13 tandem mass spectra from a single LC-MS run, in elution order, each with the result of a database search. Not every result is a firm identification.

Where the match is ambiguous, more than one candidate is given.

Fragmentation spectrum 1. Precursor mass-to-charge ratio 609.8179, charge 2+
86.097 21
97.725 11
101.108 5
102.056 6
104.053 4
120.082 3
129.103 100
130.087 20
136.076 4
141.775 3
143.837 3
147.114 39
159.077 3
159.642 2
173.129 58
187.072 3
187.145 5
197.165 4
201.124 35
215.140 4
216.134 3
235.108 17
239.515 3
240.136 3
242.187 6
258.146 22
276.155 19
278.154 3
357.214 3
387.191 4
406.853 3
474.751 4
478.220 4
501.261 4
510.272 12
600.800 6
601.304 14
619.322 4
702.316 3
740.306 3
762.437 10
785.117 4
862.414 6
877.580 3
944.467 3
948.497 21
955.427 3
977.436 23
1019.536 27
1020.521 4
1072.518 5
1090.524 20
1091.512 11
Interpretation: KLDQDTLEEK [0.99]
Peak labels:
  86.097 imm(L/I)
  101.108 a1
  102.056 imm(E)
  129.103 y1-H2O
  130.087 y1-NH3
  147.114 y1
  242.187 b2
  258.146 y2-H2O
  276.155 y2
  357.214 b3
  387.191 y3-H2O
  501.261 y4-NH3
  600.800 parent-H2O²⁺
  601.304 parent-NH3²⁺
  619.322 y5
  862.414 y7
  977.436 y8
  1072.518 b9
  1090.524 y9

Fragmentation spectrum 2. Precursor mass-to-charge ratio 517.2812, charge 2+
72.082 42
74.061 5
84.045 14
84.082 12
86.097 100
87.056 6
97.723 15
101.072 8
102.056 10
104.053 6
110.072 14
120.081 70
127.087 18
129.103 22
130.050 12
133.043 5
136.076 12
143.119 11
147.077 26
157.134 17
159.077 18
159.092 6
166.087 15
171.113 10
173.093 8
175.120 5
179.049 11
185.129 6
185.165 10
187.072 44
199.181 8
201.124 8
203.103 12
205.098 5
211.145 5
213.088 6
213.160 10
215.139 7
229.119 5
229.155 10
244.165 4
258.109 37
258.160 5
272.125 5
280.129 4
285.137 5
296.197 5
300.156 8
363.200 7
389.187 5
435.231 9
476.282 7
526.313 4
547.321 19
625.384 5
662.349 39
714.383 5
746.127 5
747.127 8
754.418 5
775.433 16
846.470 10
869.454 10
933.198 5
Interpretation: KLHFVENF [0.55]; none of these [0.45]
Peak labels:
  72.082 imm(V)
  84.045 imm(E-H2O)
  84.082 imm(K-NH3)
  86.097 imm(L/I)
  87.056 imm(N)
  102.056 imm(E)
  110.072 imm(H)
  120.081 imm(F)
  166.087 y1
  280.129 y2
  526.313 b4
  625.384 b5
  754.418 b6

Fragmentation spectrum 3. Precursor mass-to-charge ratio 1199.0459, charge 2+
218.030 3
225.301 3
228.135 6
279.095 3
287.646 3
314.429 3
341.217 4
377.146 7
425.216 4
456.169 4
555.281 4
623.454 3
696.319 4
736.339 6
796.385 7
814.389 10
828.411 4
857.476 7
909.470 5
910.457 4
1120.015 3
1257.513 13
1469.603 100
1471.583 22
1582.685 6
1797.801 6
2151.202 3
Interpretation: AVGIEENTIPDSSMTDSSHYSR with an M+1 precursor [0.90]
Peak labels:
  228.135 b3
  341.217 b4
  425.216 y3
  696.319 b7-NH3
  736.339 y6
  796.385 b8-H2O
  814.389 b8
  909.470 b9-H2O
  910.457 b9-NH3
  1257.513 y11
  1469.603 y13
  1582.685 y14

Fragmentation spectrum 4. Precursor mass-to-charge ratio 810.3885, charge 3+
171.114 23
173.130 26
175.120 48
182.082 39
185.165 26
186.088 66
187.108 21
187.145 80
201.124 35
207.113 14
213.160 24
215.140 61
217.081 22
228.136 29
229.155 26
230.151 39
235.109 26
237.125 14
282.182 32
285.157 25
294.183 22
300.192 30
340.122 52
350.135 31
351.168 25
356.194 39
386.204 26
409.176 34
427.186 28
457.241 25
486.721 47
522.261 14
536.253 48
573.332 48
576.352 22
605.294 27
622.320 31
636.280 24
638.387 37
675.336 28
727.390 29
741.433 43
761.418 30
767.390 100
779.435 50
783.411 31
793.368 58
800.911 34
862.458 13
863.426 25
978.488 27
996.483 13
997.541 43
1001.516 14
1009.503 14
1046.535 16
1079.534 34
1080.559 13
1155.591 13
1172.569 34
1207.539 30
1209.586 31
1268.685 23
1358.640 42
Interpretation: SDHVGNPHQVWYDDPSSLTFK [0.85]; none of these [0.15]
Peak labels:
  294.183 y2
  340.122 b3
  486.721 b9²⁺
  536.253 b10²⁺
  761.418 y7-H2O
  779.435 y7
  793.368 y13²⁺
  1009.503 y9
  1172.569 y10
  1358.640 y11

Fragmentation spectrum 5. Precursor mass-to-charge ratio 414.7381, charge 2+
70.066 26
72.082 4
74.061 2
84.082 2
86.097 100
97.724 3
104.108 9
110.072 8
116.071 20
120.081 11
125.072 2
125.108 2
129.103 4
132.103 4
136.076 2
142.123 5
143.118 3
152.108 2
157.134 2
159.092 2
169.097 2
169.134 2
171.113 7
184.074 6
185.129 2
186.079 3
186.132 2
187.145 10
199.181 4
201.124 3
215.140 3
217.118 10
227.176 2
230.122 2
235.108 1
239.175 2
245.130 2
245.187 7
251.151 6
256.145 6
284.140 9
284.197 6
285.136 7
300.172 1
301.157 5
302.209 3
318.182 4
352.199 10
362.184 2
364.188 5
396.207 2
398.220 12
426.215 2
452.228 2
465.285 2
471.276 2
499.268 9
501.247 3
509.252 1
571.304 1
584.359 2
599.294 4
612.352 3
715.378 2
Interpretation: LSYIHVP [0.75]; none of these [0.25]
Peak labels:
  70.066 imm(P)
  72.082 imm(V)
  86.097 imm(L/I)
  110.072 imm(H)
  116.071 y1
  136.076 imm(Y)
  201.124 b2
  215.140 y2
  251.151 internal IH
  352.199 y3
  364.188 b3
  465.285 y4
  501.247 internal SYIH
  715.378 y6

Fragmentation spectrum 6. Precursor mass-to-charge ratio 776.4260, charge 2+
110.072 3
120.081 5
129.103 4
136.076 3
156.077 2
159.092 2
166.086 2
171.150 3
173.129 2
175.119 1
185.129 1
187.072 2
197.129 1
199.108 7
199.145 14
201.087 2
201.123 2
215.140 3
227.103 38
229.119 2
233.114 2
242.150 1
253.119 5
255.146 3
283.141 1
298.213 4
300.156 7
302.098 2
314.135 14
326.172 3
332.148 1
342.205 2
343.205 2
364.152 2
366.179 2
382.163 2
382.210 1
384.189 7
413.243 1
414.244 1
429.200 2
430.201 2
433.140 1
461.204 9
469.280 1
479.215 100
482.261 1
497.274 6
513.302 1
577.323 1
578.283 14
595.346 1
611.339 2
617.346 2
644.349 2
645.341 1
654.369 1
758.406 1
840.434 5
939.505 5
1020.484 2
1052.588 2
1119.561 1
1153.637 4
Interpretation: DALVTLVGEHSVVGR [0.90]
Peak labels:
  110.072 imm(H)
  175.119 y1
  187.072 b2
  300.156 b3
  482.261 b5-H2O
  577.323 y11²⁺
  595.346 b6-H2O
  654.369 y6
  840.434 y8
  939.505 y9
  1052.588 y10
  1153.637 y11

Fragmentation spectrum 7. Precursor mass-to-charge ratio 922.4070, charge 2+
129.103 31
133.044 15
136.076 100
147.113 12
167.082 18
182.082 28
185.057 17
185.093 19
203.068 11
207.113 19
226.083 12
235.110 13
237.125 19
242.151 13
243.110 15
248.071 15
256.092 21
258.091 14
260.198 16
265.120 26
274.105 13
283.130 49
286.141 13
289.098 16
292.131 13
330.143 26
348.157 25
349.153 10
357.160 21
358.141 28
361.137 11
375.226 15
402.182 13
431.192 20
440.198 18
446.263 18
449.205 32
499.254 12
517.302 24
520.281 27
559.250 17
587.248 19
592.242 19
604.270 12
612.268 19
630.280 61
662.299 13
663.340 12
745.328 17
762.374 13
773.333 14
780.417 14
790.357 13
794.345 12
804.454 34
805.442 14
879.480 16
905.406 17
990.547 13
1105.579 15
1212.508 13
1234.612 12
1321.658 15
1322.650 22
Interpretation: DSASC(cam)SEDSVSSLAADLK with an M+2 precursor [0.90]
Peak labels:
  129.103 y1-H2O
  133.044 imm(C(cam))
  147.113 y1
  185.057 b2-H2O
  203.068 b2
  256.092 b3-H2O
  260.198 y2
  274.105 b3
  361.137 b4
  375.226 y3
  446.263 y4
  517.302 y5
  804.454 y8
  990.547 y10
  1105.579 y11
  1234.612 y12
  1321.658 y13
  1322.650 y13+i

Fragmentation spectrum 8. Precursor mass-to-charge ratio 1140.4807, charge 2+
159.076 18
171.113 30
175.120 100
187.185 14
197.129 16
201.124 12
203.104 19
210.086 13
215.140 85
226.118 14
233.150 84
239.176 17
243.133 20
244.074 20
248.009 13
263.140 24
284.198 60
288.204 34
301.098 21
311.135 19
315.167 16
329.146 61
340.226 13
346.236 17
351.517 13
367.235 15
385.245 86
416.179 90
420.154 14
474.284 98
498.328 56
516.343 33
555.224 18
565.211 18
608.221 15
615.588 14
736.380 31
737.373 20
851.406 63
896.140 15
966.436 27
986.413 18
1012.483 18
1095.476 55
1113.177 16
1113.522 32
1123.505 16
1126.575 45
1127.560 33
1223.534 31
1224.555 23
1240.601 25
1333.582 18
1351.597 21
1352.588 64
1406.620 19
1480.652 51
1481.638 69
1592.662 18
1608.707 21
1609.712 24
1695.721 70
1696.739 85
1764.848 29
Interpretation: GTC(cam)TYSQEQQEDDFDWIR with an M+2 precursor [0.99]
Peak labels:
  159.076 b2
  175.120 y1
  288.204 y2
  301.098 b3-H2O
  420.154 b4
  474.284 y3
  565.211 b5-H2O
  736.380 y5
  851.406 y6
  966.436 y7
  1095.476 y8
  1223.534 y9
  1333.582 y10-H2O
  1351.597 y10
  1480.652 y11
  1608.707 y12
  1609.712 y12+i
  1695.721 y13

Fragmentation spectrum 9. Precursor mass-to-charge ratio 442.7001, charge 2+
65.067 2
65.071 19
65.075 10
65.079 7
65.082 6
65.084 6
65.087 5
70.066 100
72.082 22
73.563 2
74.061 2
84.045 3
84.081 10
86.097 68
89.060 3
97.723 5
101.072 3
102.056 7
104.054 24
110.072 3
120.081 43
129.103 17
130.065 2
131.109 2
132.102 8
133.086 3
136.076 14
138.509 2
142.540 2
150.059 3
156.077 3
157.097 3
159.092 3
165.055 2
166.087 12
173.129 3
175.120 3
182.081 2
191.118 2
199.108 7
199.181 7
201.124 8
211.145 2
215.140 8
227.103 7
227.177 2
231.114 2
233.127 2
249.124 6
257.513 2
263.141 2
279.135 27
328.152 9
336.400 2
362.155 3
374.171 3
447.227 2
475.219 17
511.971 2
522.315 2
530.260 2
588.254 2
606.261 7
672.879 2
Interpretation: TPEFMPY [0.90]
Peak labels:
  70.066 imm(P)
  74.061 a1
  84.045 imm(E-H2O)
  102.056 imm(E)
  104.054 imm(M)
  120.081 imm(F)
  136.076 imm(Y)
  182.081 y1
  199.108 b2
  227.103 internal PE
  279.135 y2
  328.152 b3
  374.171 internal PEF
  447.227 a4
  475.219 b4
  588.254 b5-H2O
  606.261 b5

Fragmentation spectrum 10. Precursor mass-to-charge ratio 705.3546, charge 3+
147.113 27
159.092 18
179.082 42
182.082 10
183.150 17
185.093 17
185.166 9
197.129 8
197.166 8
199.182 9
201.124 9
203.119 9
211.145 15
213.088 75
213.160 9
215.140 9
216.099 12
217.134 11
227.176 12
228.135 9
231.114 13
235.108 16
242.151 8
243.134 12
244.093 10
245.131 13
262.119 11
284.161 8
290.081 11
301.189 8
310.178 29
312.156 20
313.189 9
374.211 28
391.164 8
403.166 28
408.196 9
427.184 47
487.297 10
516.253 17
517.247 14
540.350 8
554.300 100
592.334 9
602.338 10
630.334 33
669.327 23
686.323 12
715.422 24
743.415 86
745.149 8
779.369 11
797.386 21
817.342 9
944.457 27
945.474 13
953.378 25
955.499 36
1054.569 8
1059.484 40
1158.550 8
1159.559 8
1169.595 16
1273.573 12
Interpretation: KVC(cam)ELLPDVDFQDPFYK with an M+1 precursor [0.99]
Peak labels:
  147.113 y1
  185.093 internal PD-CO
  199.182 internal LL-CO
  211.145 b2-NH3
  213.088 internal PD
  215.140 internal EL-CO
  216.099 internal QD-CO
  217.134 internal PF-CO
  227.176 internal LL
  243.134 internal EL
  244.093 internal QD
  245.131 internal PF
  290.081 internal C(cam)E
  310.178 y2
  312.156 internal PDV
  391.164 internal DFQ
  403.166 internal C(cam)EL
  408.196 internal PFY
  427.184 internal PDVD
  516.253 internal C(cam)ELL
  517.247 b4
  554.300 y4
  602.338 a5
  630.334 b5
  669.327 y5
  715.422 a6
  743.415 b6
  797.386 y6
  944.457 y7
  955.499 b8
  1054.569 b9
  1059.484 y8
  1158.550 y9
  1159.559 y9+i
  1169.595 b10
  1273.573 y10

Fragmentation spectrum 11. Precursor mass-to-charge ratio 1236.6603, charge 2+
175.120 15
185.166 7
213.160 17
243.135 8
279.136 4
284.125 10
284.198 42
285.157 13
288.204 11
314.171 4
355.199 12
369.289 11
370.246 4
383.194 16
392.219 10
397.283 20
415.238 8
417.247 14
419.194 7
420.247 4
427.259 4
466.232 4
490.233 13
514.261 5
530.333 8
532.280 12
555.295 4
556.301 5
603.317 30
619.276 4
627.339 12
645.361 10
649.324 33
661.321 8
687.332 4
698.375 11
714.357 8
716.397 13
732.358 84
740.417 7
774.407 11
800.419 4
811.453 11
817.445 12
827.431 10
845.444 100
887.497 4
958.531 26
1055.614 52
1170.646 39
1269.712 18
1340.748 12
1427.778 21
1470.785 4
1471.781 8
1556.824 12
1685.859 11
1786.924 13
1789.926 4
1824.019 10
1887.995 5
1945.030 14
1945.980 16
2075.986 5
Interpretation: VIAIMGTTEESAVDPLTDVIELR [0.98]
Peak labels:
  175.120 y1
  185.166 a2
  213.160 b2
  284.198 b3
  288.204 y2
  369.289 a4
  383.194 internal AVDP
  397.283 b4
  417.247 y3
  530.333 y4
  1055.614 y9
  1170.646 y10
  1269.712 y11
  1340.748 y12
  1427.778 y13
  1556.824 y14
  1685.859 y15
  1786.924 y16

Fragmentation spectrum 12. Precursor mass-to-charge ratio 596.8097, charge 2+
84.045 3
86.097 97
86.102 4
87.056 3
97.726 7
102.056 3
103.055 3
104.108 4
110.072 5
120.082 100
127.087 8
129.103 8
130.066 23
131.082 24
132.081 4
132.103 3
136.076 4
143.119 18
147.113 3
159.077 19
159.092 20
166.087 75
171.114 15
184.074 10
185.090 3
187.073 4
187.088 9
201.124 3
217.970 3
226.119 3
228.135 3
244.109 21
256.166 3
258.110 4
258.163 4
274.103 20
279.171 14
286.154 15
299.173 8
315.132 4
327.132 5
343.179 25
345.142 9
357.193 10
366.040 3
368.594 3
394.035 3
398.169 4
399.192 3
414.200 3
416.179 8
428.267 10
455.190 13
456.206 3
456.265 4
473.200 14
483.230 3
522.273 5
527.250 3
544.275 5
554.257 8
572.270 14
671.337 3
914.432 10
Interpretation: SADAAGVVWGLF [0.99]
Peak labels:
  86.097 imm(L/I)
  120.082 imm(F)
  131.082 a2
  143.119 internal GL-CO
  159.077 b2
  159.092 imm(W)
  166.087 y1
  171.114 internal GL
  187.073 internal AD
  228.135 internal AGV
  244.109 internal WG
  256.166 internal GVV
  258.110 internal ADA
  258.163 internal VW-CO
  274.103 b3
  279.171 y2
  286.154 internal VW
  299.173 internal AAGV
  315.132 internal DAAG
  327.132 b4-H2O
  343.179 internal VWG
  345.142 b4
  357.193 internal WGL
  398.169 b5-H2O
  416.179 b5
  455.190 b6-H2O
  456.265 internal VWGL
  473.200 b6
  522.273 y4
  544.275 a7
  554.257 b7-H2O
  572.270 b7
  671.337 b8
  914.432 b10

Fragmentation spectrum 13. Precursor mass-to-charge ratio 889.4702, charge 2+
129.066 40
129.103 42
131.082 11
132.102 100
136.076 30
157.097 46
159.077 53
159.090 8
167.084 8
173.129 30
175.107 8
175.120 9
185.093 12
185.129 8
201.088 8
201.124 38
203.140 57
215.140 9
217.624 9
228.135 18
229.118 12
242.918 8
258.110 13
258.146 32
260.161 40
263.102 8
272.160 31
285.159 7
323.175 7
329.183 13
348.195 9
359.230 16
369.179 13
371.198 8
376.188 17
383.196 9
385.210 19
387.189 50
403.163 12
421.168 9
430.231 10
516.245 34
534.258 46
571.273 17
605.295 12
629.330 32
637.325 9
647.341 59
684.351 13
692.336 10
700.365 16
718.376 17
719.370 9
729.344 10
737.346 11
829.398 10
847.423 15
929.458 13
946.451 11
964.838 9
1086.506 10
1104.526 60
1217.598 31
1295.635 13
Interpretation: SALDFLAEQEITTVGAL [0.99]
Peak labels:
  129.066 internal GA
  129.103 internal VG-CO
  131.082 a2
  132.102 y1
  157.097 internal VG
  159.077 b2
  173.129 internal TV-CO
  185.129 y2-H2O
  201.088 internal AE
  201.124 internal TV
  203.140 y2
  215.140 internal IT
  228.135 internal VGA
  229.118 internal LD
  258.110 internal EQ
  258.146 internal TVG
  260.161 y3
  263.102 internal DF
  272.160 b3
  329.183 internal TVGA
  359.230 y4
  369.179 b4-H2O
  376.188 internal LDF
  387.189 b4
  516.245 b5-H2O
  534.258 b5
  629.330 b6-H2O
  647.341 b6
  700.365 b7-H2O
  718.376 b7
  847.423 b8
  1086.506 b10-H2O
  1104.526 b10
  1217.598 b11

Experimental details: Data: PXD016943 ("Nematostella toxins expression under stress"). Sample source (organism): Nematostella vectensis. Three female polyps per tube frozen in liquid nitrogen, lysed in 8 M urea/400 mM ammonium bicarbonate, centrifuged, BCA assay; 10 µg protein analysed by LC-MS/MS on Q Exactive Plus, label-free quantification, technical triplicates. Sample details: material: whole polyps (3 females pooled); strain: North Carolina population; treatment: control (20 °C, normal conditions). Digestion of the proteins employed trypsin. Which fragmentation method? HCD.